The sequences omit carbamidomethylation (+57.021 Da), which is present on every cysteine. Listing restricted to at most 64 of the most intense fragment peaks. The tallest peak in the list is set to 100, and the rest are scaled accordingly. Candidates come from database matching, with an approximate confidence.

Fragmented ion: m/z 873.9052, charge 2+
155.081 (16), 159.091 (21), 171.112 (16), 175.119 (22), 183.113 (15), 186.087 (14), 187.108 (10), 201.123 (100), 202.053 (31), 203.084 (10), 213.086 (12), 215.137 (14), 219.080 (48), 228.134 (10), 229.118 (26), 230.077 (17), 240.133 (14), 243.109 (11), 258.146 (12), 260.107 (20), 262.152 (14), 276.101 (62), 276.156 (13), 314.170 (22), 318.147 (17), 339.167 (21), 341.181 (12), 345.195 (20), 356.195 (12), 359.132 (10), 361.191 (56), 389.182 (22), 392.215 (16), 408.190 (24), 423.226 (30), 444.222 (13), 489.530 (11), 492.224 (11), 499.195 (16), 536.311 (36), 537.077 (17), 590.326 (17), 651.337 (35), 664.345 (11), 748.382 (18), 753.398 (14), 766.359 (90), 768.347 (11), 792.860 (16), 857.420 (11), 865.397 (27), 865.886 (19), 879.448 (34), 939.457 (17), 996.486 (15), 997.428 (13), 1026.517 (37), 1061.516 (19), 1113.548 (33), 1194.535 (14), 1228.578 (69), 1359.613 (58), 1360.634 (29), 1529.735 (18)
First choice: AM[Oxidation]GIMNSFIN[Deamidated]DIFEK
Assignment confidence: 95%
Modified residues: oxidation on M2 and deamidation on N10
Formula: C77H119N17O25S2
Intensity explained: 37%
Bond coverage: 11 of 14
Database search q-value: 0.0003
Observed mass: 1745.796 Da
Residues whose order the peaks leave open: A1-M2, M5-N6, E14-K15
Peaks accounted for:
276.156 → y2+
423.226 → y3+
536.311 → y4+
651.337 → y5+
766.359 → y6+
879.448 → y7+
1026.517 → y8+
1113.548 → y9+
219.080 → b2+
276.101 → b3+
389.182 → b4+
258.146 → y2-H2O+
155.081 → b2-CH4SO+
361.191 → a4+
865.397 → precursor-NH3++
318.147 → int M[Oxidation]GI

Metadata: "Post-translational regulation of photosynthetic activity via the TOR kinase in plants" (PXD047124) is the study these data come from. The sample was taken from Nicotiana benthamiana. Sample details: material: leaf. The proteins had been digested by trypsin. Spectra from Q Exactive, fragmentation method HCD.